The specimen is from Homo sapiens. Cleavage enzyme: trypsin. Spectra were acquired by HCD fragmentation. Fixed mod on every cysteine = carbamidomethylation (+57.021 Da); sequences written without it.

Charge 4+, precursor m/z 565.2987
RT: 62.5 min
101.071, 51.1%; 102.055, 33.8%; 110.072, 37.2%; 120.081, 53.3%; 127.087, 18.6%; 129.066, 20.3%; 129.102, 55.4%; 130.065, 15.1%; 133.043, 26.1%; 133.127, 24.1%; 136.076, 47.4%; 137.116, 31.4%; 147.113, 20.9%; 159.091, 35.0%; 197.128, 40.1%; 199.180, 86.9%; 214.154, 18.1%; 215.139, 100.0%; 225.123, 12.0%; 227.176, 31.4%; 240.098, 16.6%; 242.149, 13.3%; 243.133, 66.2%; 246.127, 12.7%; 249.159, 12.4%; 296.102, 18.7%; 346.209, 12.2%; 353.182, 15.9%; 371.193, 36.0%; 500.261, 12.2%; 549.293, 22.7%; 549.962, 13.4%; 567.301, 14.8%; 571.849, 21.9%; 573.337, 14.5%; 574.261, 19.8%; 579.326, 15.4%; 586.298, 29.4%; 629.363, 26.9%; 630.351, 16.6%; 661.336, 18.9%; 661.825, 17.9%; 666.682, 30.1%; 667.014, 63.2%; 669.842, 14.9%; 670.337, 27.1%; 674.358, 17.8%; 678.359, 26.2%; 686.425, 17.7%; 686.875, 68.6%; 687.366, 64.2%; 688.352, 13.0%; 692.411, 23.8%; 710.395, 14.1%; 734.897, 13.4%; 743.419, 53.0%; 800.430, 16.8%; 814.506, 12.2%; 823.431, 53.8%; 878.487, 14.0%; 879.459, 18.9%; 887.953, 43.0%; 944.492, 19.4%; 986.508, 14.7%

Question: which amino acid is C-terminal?
K (lysine).

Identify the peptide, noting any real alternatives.
LEQLECLDDAEKKLNLAQK
How sure: very high

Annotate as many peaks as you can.
147.113 y1; 346.209 y3; 573.337 y5; 686.425 y6; 814.506 y7; 571.849 y10++; 629.363 y11++; 686.875 y12++; 743.419 y13++; 823.431 y14++; 549.293 y14+++; 887.953 y15++; 944.492 y16++; 243.133 b2; 371.193 b3; 129.102 y1-H2O; 678.359 y12-NH3++; 734.897 y13-NH3++; 225.123 b2-H2O; 353.182 b3-H2O; 215.139 a2; 101.071 Q immonium; 102.055 E immonium; 133.043 C(cam) immonium

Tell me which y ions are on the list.
y1, y3, y5, y6, y7, y10, y11, y12, y13, y14, y15 and y16.

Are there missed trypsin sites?
Yes; the enzyme missed 2, after K12 and K13.

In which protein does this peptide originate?
NEDD8 ultimate buster 1 (NUB1, Q9Y5A7), residues 294 to 312.